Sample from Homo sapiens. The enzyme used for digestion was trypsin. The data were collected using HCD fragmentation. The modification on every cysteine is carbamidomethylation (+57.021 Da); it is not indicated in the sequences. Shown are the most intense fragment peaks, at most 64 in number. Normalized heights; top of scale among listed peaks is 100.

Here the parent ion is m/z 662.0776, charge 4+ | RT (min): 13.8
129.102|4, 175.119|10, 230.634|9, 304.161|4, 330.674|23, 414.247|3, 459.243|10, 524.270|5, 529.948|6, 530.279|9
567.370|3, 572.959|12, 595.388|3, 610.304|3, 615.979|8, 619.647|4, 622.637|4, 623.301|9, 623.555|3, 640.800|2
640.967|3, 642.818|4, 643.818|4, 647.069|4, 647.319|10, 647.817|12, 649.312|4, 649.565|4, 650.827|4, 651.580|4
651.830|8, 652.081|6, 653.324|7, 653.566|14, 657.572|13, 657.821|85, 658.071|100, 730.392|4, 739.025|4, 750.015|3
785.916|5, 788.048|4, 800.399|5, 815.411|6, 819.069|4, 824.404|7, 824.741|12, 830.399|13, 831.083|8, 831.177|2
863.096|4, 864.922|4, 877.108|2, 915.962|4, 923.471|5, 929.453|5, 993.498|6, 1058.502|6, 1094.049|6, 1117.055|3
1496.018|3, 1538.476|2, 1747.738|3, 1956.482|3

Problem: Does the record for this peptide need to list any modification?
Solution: Modifications to report: none.

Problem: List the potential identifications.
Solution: RKEQEEEEQKEREKEAERER
Conf.: confident

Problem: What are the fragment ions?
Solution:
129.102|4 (none), 175.119|10 (y1+), 230.634|9 (y3++), 304.161|4 (y2+), 330.674|23 (y5++), 414.247|3 (b3+), 459.243|10 (y7++), 524.270|5 (none), 529.948|6 (y12+++), 530.279|9 (y12+++ iso1)
567.370|3 (none), 572.959|12 (y13+++), 595.388|3 (none), 610.304|3 (none), 615.979|8 (y14+++), 619.647|4 (b14+++), 622.637|4 (none), 623.301|9 (none), 623.555|3 (none), 640.800|2 (none)
640.967|3 (none), 642.818|4 (none), 643.818|4 (none), 647.069|4 (none), 647.319|10 (none), 647.817|12 (none), 649.312|4 (b10-NH3++), 649.565|4 (none), 650.827|4 (none), 651.580|4 (none)
651.830|8 (none), 652.081|6 (none), 653.324|7 (b5-H2O+), 653.566|14 (none), 657.572|13 (precursor-H2O++++), 657.821|85 (b10++), 658.071|100 (none), 730.392|4 (y11++), 739.025|4 (none), 750.015|3 (none)
785.916|5 (y12-NH3++), 788.048|4 (none), 800.399|5 (b6+), 815.411|6 (none), 819.069|4 (none), 824.404|7 (b19+++), 824.741|12 (b19+++ iso1), 830.399|13 (y19+++), 831.083|8 (none), 831.177|2 (none)
863.096|4 (none), 864.922|4 (b13++), 877.108|2 (none), 915.962|4 (none), 923.471|5 (y14++), 929.453|5 (b7+), 993.498|6 (b15++), 1058.502|6 (none), 1094.049|6 (none), 1117.055|3 (none)
1496.018|3 (none), 1538.476|2 (none), 1747.738|3 (none), 1956.482|3 (none)